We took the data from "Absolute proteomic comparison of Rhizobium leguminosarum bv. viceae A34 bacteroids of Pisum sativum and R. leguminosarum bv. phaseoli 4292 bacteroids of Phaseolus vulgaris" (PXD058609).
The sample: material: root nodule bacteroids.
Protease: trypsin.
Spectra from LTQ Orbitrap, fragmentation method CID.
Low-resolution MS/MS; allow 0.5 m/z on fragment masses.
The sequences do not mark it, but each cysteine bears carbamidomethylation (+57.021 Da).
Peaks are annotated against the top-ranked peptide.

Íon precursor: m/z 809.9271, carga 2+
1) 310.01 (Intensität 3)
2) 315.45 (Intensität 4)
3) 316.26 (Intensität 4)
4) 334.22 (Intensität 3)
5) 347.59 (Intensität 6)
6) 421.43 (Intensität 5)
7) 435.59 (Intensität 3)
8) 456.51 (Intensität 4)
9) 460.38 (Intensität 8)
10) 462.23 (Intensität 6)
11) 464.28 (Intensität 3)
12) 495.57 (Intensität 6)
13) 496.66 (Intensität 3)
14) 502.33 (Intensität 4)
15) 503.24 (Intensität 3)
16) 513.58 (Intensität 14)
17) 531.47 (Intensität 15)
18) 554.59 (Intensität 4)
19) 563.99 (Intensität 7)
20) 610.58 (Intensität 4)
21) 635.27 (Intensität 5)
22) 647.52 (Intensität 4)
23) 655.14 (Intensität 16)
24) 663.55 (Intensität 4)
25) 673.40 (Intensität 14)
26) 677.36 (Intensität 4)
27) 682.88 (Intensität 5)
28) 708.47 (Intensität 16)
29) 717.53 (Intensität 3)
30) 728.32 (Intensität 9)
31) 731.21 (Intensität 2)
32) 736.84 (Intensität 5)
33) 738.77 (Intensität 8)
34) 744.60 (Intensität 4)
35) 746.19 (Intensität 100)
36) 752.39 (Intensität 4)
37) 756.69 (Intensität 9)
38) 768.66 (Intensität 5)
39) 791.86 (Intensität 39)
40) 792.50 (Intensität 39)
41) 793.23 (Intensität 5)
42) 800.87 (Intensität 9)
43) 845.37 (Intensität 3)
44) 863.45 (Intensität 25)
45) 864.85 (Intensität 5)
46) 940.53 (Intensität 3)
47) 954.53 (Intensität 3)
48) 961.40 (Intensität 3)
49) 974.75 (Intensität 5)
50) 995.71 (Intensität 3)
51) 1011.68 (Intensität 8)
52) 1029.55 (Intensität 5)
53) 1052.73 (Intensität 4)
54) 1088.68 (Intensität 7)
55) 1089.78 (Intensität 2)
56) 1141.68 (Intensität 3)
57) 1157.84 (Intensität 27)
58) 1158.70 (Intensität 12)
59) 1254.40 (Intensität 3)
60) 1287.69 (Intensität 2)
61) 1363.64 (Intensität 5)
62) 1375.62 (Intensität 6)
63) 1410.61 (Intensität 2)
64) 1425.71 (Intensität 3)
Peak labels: 756.69 y7, 1157.84 y11, 746.19 y14++ +FAD, 462.23 b4, 863.45 b8, 1088.68 b10 +PK, 708.47 b13++ +PTE, 315.45 y3-H2O, 513.58 y5-H2O, 995.71 y9-H2O, 1052.73 y10-H2O, 717.53 b7-H2O, 531.47 y5 or b5-H2O, 800.87 precursor-H2O++, 1089.78 b10 M+1, 1158.70 y11 M+1
Possible peptides:
* KFADSGEKPKPTEGK 0.95
PTMs: none
Molecular formula: C71H115N19O24
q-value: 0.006
Measured neutral mass: 1617.840 Da